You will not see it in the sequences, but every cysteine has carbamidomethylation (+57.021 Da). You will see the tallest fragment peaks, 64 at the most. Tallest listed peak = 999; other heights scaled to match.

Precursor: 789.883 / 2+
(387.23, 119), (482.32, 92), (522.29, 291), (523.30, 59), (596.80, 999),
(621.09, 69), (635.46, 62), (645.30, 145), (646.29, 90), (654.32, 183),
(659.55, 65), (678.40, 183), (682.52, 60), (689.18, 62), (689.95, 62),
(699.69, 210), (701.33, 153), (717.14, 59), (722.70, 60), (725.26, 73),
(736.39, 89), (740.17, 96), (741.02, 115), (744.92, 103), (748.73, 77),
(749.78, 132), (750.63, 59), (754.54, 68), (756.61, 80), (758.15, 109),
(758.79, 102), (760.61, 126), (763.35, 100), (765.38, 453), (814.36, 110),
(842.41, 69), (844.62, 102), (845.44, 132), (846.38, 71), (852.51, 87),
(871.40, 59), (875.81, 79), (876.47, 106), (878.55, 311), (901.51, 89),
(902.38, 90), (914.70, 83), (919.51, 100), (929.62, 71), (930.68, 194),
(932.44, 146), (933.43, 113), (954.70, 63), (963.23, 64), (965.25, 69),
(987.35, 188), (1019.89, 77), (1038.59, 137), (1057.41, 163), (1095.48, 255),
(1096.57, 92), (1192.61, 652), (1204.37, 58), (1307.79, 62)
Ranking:
1. AEADPGCISGVFLSR: 99%
PTMs: only the fixed ones
Molecular formula: C67H107N19O23S
Monoisotopic mass: 1577.7508 Da
Matched intensity: 50%
Backbone bonds with an ion: 10 of 14
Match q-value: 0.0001
Protein: Centrosomal protein of 68 kDa (Cep68, Q8C0D9)
Location: 52-66
Neutral mass: 1577.751 Da
Peak identities:
m/z 522.29: y4
m/z 678.40: y6
m/z 765.38: y7
m/z 878.55: y8
m/z 1038.59: y9
m/z 1095.48: y10
m/z 1192.61: y11
m/z 596.80: y11(2+)
m/z 1307.79: y12
m/z 654.32: y12(2+)
m/z 689.95: y13(2+)
m/z 754.54: y14(2+)
m/z 387.23: b4
m/z 701.33: b7
m/z 814.36: b8
m/z 901.51: b9
m/z 1057.41: b11
m/z 1096.57: y10+i

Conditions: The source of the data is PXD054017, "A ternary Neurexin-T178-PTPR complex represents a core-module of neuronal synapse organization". Organisms in this study: Mus musculus and Rattus norvegicus. Sample details: material: brain membrane fraction; treatment: control IgG affinity purification; method: Orbitrap Elite, CID top10. Digest: trypsin. The data were collected using CID fragmentation. Fragment masses are of low resolution, good to about 0.5 m/z.